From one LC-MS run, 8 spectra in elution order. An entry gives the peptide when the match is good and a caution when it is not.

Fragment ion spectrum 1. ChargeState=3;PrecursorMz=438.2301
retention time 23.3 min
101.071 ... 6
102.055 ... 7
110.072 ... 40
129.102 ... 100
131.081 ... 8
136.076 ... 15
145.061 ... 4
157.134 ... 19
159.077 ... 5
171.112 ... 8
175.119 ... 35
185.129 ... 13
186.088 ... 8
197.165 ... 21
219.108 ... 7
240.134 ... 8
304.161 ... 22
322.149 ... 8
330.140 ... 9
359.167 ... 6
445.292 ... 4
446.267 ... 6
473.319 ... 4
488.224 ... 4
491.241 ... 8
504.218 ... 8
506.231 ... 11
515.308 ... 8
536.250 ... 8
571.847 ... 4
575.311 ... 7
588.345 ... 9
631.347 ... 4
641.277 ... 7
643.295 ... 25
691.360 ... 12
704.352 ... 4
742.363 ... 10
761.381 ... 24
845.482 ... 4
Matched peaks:
175.119,y1
304.161,y2
506.231,y3
643.295,y4
322.149,y4++
742.363,y5
536.250,y9++
488.224,y3-H2O
330.140,internal-GSGQ
101.071,Imm-Q
102.055,Imm-E
110.072,Imm-H
Suggested sequence: KIGSGQVHW(ox)ER
Estimated confidence: 75%
Precursor neutral mass: 1311.668 Da

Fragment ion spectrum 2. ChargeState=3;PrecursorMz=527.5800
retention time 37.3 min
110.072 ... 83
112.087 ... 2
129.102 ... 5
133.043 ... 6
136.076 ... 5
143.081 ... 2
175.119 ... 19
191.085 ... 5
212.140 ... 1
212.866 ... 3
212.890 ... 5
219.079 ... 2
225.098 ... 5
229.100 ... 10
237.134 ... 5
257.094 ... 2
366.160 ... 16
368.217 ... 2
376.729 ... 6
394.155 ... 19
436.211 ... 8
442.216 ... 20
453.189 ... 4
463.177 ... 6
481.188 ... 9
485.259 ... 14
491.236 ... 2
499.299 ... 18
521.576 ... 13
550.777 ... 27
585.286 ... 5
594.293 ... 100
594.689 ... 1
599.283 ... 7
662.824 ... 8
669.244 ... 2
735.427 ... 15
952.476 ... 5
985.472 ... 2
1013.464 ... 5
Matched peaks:
175.119,y1
499.299,y4
376.729,y6++
485.259,y8++
550.777,y9++
594.293,y10++
662.824,y11++
442.216,y11+++
257.094,b2
394.155,b3
481.188,b4
669.244,b6
735.427,y6-NH3
368.217,y6-NH3++
952.476,y8-NH3
585.286,y10-H2O++
463.177,b4-H2O
229.100,a2
366.160,a3
453.189,a4
521.576,parent-H2O+++
191.085,internal-SM-CO
219.079,internal-SM
225.098,internal-HS
110.072,Imm-H
112.087,Imm-R-NH3
133.043,Imm-C(cam)
Suggested sequence: C(pyrocam)LHSMGC(cam)PRPVQR
Estimated confidence: 75%
Precursor neutral mass: 1579.718 Da

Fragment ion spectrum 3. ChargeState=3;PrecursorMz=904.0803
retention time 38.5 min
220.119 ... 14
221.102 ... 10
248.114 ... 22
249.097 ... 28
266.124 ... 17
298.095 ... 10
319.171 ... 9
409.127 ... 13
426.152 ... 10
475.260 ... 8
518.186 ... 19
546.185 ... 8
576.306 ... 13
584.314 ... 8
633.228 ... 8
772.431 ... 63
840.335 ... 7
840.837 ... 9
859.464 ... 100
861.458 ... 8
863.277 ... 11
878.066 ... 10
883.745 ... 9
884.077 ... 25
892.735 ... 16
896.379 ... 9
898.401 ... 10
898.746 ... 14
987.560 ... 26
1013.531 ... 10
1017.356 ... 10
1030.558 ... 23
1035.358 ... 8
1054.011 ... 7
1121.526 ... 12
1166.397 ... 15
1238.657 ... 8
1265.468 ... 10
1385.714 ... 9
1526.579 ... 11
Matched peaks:
319.171,y3
475.260,y5
576.306,y6
772.431,y8
859.464,y9
1030.558,y10
584.314,y11++
266.124,b2
426.152,b3
840.837,b14++
1013.531,y10-NH3
248.114,b2-H2O
249.097,b2-NH3
409.127,b3-NH3
546.185,b4-NH3
633.228,b5-NH3
863.277,b7-NH3
1035.358,b9-NH3
518.186,b9-NH3++
1166.397,b10-NH3
1265.468,b11-NH3
1526.579,b13-NH3
898.401,parent-NH3+++
298.095,internal-HC(cam)
Suggested sequence: QHC(cam)HSDDTAMVFNHK(carb)SPVTGVGSR
Estimated confidence: 40%
Precursor neutral mass: 2709.219 Da

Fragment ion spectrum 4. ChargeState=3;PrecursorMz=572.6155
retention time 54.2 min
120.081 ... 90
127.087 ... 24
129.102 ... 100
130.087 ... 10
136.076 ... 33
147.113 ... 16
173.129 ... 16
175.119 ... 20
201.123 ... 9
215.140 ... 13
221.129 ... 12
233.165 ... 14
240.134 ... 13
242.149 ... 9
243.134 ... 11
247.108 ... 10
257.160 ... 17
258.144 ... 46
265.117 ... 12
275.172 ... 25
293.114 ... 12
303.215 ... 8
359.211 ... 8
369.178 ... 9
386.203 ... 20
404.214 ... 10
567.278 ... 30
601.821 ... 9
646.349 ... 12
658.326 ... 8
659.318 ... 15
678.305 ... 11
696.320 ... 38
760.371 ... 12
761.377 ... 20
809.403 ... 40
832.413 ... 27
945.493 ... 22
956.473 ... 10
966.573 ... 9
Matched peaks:
147.113,y1
275.172,y2
404.214,y3
567.278,y4
696.320,y5
809.403,y6
956.473,y7
359.211,b3
659.318,b6
760.371,b7
129.102,y1-H2O
130.087,y1-NH3
257.160,y2-H2O
258.144,y2-NH3
386.203,y3-H2O
678.305,y5-H2O
215.140,internal-LE-CO
243.134,internal-LE
265.117,internal-EY-CO
293.114,internal-EY
120.081,Imm-F
136.076,Imm-Y
Suggested sequence: MKVN(deam)GQTFLEYEQK
Estimated confidence: 90%
Alternative assignments: MKVNGQ(deam)TFLEYEQK [10%]
Mass error: +0.6 ppm
Protein match: Galectin (DPMN_087444, A0A9D4KST6)
Precursor neutral mass: 1714.825 Da

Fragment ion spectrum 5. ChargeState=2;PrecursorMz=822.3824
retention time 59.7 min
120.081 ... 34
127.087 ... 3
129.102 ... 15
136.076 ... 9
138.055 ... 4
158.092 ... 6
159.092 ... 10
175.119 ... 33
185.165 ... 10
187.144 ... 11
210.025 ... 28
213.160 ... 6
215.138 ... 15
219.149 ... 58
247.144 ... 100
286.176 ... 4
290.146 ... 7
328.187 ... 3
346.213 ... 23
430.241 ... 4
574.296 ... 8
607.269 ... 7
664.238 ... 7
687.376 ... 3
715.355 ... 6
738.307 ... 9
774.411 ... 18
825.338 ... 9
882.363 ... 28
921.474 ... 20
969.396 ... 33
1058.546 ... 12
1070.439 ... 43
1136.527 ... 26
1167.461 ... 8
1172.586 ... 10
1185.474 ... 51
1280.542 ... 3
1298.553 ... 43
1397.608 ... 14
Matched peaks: no ion series assigned
Suggested sequence: not identified
Precursor neutral mass: 1642.750 Da

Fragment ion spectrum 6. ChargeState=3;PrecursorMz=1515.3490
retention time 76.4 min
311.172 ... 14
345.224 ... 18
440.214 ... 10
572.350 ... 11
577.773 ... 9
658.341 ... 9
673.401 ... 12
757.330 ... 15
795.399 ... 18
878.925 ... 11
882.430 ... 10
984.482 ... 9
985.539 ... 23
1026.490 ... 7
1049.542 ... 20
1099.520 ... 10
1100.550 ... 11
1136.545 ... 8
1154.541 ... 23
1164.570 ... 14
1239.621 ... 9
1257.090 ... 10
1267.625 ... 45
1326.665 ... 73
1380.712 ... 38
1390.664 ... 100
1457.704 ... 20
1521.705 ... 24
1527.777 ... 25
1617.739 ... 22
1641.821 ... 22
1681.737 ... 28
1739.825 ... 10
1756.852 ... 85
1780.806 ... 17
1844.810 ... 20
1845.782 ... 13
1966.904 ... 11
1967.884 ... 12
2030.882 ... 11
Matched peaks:
345.224,y3
572.350,y5
673.401,y6
1049.542,y9
1164.570,y10
1390.664,y12
1521.705,y13
1681.737,y14
1844.810,y15
2030.882,y16
658.341,b5
795.399,b6
882.430,b7
1026.490,b9
1154.541,b10
577.773,b10++
1267.625,b11
1380.712,b12
1527.777,b13
1641.821,b14
1756.852,b15
878.925,b15++
984.482,b17++
1257.090,b22++
985.539,y9-CH4SO
1326.665,y12-CH4SO
1457.704,y13-CH4SO
1617.739,y14-CH4SO
1780.806,y15-CH4SO
1739.825,b15-NH3
311.172,internal-PNV
440.214,internal-PNVE
Suggested sequence: MYLLHHSGSQILFNDPNVETTDWYC(cam)MPEDTQM(ox)TNIIGR picked at isotope +1
Estimated confidence: 80%
Alternative assignments: MYLLHHSGSQILFNDPN(deam)VETTDWYC(cam)MPEDTQM(ox)TNIIGR [15%]
Protein match: Vitellogenin domain-containing protein (DPMN_192633, A0A9D4BFA6)
Precursor neutral mass: 4543.025 Da (M+1 peak)

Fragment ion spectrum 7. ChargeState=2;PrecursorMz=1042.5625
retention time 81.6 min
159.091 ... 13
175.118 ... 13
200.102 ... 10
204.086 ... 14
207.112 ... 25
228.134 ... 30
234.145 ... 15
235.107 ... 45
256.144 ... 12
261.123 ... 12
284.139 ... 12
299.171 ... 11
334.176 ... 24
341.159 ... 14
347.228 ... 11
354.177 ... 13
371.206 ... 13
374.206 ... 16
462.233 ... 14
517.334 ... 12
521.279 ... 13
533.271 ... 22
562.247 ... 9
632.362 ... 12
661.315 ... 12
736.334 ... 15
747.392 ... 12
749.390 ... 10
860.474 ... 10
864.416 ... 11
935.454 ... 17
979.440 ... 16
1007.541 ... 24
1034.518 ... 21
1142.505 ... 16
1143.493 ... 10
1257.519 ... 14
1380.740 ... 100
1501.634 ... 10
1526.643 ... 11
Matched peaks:
234.145,y2
347.228,y3
517.334,y5
632.362,y6
747.392,y7
860.474,y8
1007.541,y9
1380.740,y12
235.107,b2
334.176,b3
462.233,b4
533.271,b5
207.112,a2
200.102,internal-QA
228.134,internal-VQ
261.123,internal-PY
299.171,internal-VQA
371.206,internal-QAK(carb)
374.206,internal-PYI
521.279,internal-PYIF
749.390,internal-PYIFID
Suggested sequence: SFVQAK(carb)PYIFIDDAVISK
Estimated confidence: 90%
Mass error: +5.5 ppm
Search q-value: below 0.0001
Precursor neutral mass: 2083.110 Da

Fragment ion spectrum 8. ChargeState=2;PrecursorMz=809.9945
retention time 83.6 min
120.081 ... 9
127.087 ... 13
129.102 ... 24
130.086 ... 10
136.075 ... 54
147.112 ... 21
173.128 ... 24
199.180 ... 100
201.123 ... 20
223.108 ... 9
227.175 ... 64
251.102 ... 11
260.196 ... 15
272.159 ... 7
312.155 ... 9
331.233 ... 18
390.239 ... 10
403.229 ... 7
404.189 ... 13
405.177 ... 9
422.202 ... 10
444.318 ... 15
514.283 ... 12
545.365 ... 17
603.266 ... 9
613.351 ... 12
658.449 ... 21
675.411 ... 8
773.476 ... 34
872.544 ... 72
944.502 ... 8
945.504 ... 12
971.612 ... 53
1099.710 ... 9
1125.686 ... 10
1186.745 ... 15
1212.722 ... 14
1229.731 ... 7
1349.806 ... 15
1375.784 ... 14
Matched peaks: no ion series assigned
Suggested sequence: no confident match
Precursor neutral mass: 1617.974 Da

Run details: The sample was taken from Dreissena polymorpha. Proteins were digested with trypsin. The instrument in this experiment was Q Exactive HF.